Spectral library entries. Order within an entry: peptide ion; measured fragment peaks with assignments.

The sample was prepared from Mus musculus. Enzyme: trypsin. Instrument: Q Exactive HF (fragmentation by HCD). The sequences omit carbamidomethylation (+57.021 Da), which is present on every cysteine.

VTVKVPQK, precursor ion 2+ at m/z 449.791
110.072;3
111.092;3
115.087;4
120.081;6
128.107;22
129.102;72 y1-H2O
130.086;16 y1-NH3
136.076;6
138.091;5
147.113;16 y1
155.118;5
157.134;5
169.134;5 int. VP-CO
173.129;54 a2
175.119;10
177.102;3
183.113;14 b2-H2O
183.149;6
197.129;5 int. VP
198.088;7
198.124;7 int. PQ-CO
201.124;21 b2
210.160;2
211.144;3
216.135;4
218.150;4
223.108;2
226.119;36 int. PQ
227.103;3
228.171;10 int. VK
240.134;5
244.129;5
256.166;3
257.161;5 y2-H2O
258.145;11 y2-NH3
275.172;6 y2
282.181;7 b3-H2O
300.198;4 y5++
325.187;3 int. VPQ
327.203;2
327.239;4 int. VKV
329.219;4 int. TVK
337.187;15
349.732;3 y6++
354.214;9 y3-H2O
355.198;8 y3-NH3
372.224;100 y3
392.725;3
400.255;7 y7++
410.276;6 b4-H2O
414.271;4
428.287;21 b4
438.271;3
453.283;4 y4-H2O
471.293;27 y4
509.345;6 b5-H2O
527.356;10 b5
572.341;15
583.394;7
584.396;13
599.388;20 y5
685.426;4
698.457;13 y6
799.505;9 y7
Confidence: near certain

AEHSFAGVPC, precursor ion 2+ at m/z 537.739
110.072;43 imm(H)
120.081;60 imm(F)
129.066;8
129.103;57
130.087;15
133.043;12 imm(C(cam))
136.076;13
141.102;6
142.123;5
147.113;19
155.082;5
158.093;4
159.092;4
159.113;6
162.022;6
166.062;4
169.097;6
175.087;24
175.119;14
179.049;64 y1
186.124;10
187.108;5
187.145;4
197.129;11
201.124;23
204.135;34
212.103;5
215.139;6
219.149;17
220.108;4
225.099;10
226.155;5
232.112;15
237.135;5
240.098;5
240.134;4
244.166;27
247.144;6
258.109;4
261.156;4
267.109;3
276.102;100 y2
301.059;4
306.160;10
307.164;13
335.159;5
338.146;9 b3
390.214;9
391.217;9
407.168;8 b4-H2O
425.178;9 b4
459.257;4
516.278;10
554.235;7 b5-H2O
572.248;4 b5
585.312;5
629.362;4
643.284;4 b6
672.311;4 a7
682.295;6 b7-H2O
700.307;12 b7
757.422;4
771.380;4
828.461;10
Confidence: near certain